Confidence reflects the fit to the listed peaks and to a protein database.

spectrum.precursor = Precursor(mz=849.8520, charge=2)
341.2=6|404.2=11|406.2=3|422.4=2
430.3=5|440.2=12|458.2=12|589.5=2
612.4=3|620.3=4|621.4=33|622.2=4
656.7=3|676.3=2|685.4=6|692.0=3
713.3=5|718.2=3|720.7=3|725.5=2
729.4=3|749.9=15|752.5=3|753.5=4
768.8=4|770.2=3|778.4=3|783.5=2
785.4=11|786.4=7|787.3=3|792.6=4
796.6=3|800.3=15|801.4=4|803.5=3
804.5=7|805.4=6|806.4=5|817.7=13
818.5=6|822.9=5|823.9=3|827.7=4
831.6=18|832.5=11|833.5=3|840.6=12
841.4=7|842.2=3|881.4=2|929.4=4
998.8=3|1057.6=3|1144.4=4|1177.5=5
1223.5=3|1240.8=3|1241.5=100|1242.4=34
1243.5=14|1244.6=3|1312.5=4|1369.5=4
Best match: EGALSPSQESM[Oxidation]C[Carbamidomethyl]SGDK, probability 70%
Precursor neutral mass: 1697.689 Da
Identified fragments:
406.2	y_4
430.3	a_5
440.2	b_5-H2O
458.2	b_5
621.4	y_11^2
713.3	y_6
753.5	b_8-NH3
785.4	y_15^2
800.3	y_7
801.4	y_7 isotope
840.6	p-H2O^2
881.4	b_9-H2O
929.4	y_8
1144.4	y_10
1223.5	y_11-H2O
1241.5	y_11
1242.4	y_11 isotope

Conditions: Conditions of this sample: run type: standard; material: synthetic tryptic peptide pool. Instrument: Orbitrap Fusion ETD; fragmentation: CID. Fragment tolerance: 0.5 m/z. Sample: chemically synthesised peptides.